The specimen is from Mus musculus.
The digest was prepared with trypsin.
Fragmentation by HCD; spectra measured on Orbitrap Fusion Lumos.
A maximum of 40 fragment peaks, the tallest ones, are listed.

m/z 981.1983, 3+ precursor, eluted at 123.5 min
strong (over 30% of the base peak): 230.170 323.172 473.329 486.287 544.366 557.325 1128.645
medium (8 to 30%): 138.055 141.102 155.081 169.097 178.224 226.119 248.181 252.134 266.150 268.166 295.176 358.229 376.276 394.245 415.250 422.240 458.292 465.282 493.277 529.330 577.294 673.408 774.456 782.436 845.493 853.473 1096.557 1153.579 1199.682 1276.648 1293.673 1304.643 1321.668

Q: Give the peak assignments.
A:
376.276 y1
473.329 y2
544.366 y3
673.408 y4
774.456 y5
845.493 y6
1128.645 y9
1199.682 y10
358.229 b1
415.250 b2
486.287 b3
557.325 b4
782.436 b6
853.473 b7
1096.557 b9
1153.579 b10
1321.668 b12
1304.643 b12-NH3
458.292 a3
529.330 a4
1293.673 a12
141.102 internal AP-CO
155.081 internal GP
169.097 internal AP
226.119 internal PQ
252.134 internal PGP
266.150 internal PAP
268.166 internal PAV
323.172 internal GPAP
422.240 internal PGPAV
493.277 internal PGPAVA
230.170 whole tag

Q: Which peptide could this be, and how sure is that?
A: [TMT6plex]-QGAAPQAENGPAPGPAVAPSVATEAPK[TMT6plex] (very high)

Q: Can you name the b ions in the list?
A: b1, b2, b3, b4, b6, b7, b9, b10 and b12.

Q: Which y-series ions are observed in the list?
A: y1, y2, y3, y4, y5, y6, y9 and y10.

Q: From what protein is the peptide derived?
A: Spliceosome associated factor 3, U4/U6 recycling protein (Sart3, Q9JLI8), residues 923 to 949.